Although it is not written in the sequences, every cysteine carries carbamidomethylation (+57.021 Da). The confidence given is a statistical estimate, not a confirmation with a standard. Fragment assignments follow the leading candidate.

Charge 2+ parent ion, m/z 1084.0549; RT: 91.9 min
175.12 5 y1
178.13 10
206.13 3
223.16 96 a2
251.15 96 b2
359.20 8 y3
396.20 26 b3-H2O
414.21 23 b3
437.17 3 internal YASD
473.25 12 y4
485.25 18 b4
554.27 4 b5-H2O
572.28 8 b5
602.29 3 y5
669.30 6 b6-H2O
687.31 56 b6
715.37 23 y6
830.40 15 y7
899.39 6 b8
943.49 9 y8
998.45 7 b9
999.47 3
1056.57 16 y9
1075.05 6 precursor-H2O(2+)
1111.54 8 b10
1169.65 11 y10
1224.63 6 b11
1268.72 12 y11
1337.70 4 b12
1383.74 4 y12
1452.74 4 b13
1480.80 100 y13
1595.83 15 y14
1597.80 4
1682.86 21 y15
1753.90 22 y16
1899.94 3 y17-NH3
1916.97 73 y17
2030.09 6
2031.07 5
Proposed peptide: HIYASDPDVILIDLENPSR
Assignment confidence: high, 99%
Chemical formula: C96H151N25O32
Calculated mass: 2166.0957 Da
Precursor error: -0.2 ppm
Share of listed intensity explained: 96%
Bonds covered: 16 of 18
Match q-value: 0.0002
Stretches of unproven order: H1-I2, P17-S18

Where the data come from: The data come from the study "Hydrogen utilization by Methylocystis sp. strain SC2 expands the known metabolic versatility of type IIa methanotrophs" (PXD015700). The sample was prepared from Methylocystis hydrogenophila. Sample details: strain: SC2; material: cells. Cleaved with trypsin. These spectra were measured on Q Exactive.